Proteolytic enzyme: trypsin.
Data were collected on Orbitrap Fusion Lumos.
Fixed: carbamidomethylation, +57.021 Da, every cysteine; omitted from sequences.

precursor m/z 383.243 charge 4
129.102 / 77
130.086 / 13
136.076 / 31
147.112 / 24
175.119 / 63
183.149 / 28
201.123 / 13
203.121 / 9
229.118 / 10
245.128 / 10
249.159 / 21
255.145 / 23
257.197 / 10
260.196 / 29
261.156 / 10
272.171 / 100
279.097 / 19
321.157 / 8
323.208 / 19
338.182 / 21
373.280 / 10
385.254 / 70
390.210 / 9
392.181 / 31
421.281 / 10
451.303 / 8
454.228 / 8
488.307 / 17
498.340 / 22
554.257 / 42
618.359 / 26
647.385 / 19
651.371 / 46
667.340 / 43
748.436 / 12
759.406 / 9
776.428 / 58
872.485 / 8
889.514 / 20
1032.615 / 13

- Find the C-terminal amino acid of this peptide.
  Arginine, written R.

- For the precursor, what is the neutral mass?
  1528.943 Da, calculated as (m/z − 1.00728) × 4.

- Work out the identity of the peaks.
  y1 +R: 175.119
y2 +P: 272.171
y3 +L: 385.254
y4 +L: 498.340
b2 +KK: 257.197
b2^2+: 129.102
b4 +PP: 451.303
b9: 1032.615
y2-NH3: 255.145
int. KPP: 323.208
int. PLNE: 454.228
int. PPKPLN: 647.385

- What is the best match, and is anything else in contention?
  KKPPKPLNELLPR (0.99)

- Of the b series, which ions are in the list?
  b2, b4 and b9.

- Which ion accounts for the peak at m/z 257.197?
  That peak, m/z 257.197, is b2: the first 2 residues (KK), charge 1+.